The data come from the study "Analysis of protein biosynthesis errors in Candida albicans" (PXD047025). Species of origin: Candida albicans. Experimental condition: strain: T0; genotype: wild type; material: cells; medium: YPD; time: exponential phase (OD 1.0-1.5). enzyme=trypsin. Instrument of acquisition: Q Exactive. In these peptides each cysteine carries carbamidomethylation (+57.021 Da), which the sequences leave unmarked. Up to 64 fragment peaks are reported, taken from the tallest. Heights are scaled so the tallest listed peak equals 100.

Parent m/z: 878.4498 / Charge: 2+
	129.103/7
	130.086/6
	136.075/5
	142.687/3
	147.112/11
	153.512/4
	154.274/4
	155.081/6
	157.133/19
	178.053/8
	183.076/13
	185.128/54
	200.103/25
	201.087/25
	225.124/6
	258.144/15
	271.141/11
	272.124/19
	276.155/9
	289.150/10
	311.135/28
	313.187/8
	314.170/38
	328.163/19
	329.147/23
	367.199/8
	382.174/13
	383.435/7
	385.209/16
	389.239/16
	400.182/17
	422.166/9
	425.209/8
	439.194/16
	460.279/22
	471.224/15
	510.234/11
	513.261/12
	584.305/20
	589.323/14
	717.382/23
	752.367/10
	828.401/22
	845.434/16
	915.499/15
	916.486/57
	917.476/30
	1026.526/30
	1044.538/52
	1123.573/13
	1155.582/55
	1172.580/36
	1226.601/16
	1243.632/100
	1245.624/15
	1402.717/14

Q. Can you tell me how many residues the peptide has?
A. It has 16 residues.

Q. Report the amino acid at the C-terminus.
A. Lysine, written K.

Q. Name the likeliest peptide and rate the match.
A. IAEAQAQQAQQEALQ[Deamidated]K, confident, 99%

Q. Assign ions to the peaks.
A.
129.103 → y1-H2O
130.086 → y1-NH3
147.112 → y1
157.133 → a2
183.076 → internal AE-H2O
185.128 → b2
200.103 → internal AQ
201.087 → internal AE
258.144 → y2-H2O
271.141 → internal AQA
272.124 → internal AEA
276.155 → y2
311.135 → internal EAQ-H2O
314.170 → b3
328.163 → internal QAQ
329.147 → internal EAQ
367.199 → b4-H2O
385.209 → b4
389.239 → y3
400.182 → internal AEAQ
460.279 → y4
513.261 → b5
584.305 → b6
589.323 → y5
717.382 → y6
828.401 → y7-NH3
845.434 → y7
916.486 → y8
1026.526 → y9-H2O
1044.538 → y9
1155.582 → y10-NH3
1172.580 → y10
1226.601 → y11-NH3
1243.632 → y11

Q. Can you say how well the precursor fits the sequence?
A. From the calculated m/z, 878.4472, an error of +2.9 ppm follows.

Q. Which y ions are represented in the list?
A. y1, y2, y3, y4, y5, y6, y7, y8, y9, y10 and y11.

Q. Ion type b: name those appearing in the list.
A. b2, b3, b4, b5 and b6.